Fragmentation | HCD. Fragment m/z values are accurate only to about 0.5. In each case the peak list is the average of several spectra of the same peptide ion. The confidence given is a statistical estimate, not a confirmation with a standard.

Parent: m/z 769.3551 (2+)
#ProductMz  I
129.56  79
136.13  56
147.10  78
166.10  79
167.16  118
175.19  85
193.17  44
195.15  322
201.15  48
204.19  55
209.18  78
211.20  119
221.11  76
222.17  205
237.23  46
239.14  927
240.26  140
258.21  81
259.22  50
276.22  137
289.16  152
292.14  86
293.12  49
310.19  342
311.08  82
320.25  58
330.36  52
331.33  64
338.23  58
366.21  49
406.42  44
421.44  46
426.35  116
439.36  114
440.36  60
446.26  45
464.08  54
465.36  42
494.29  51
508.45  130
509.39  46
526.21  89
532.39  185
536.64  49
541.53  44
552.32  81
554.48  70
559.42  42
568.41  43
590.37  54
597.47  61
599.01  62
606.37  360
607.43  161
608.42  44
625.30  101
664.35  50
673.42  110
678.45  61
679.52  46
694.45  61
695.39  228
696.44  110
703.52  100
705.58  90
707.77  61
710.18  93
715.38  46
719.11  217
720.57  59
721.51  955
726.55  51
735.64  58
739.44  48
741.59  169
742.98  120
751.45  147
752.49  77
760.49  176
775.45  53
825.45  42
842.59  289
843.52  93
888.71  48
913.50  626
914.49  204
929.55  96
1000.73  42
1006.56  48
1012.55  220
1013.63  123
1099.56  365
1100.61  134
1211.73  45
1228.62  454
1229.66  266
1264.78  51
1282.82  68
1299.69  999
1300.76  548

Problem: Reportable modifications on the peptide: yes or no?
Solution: No, nothing to report.

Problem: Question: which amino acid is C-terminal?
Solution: That is arginine (R).

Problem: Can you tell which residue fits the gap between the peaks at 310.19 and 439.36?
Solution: Gap of 129.17 observed, consistent with residue mass 129.04 for glutamate (E).

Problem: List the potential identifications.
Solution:
1. THAESVAFYGGENR	99%

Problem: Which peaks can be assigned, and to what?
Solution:
1299.69 → y12
239.14 → b2
913.50 → y8
1300.76 → y12 iso1
1228.62 → y11
1099.56 → y10
310.19 → b3
842.59 → y7
1229.66 → y11 iso1
695.39 → y6
1012.55 → y9
719.11 → y13²⁺
222.17 → b2-NH3
914.49 → y8 iso1
532.39 → y5
760.49 → precursor-H2O²⁺
289.16 → y2
1100.61 → y10 iso1
1013.63 → y9 iso1
211.20 → a2
439.36 → b4
625.30 → b6
526.21 → b5
292.14 → b3-H2O
175.19 → y1
221.11 → b2-H2O
136.13 → Imm-Y
1006.56 → b9

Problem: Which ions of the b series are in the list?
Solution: b2, b3, b4, b5, b6 and b9.

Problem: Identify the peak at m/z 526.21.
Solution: m/z 526.21: b5, the first 5 residues (THAES), charge 1+.

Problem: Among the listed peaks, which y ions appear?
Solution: y1, y2, y5, y6, y7, y8, y9, y10, y11, y12 and y13.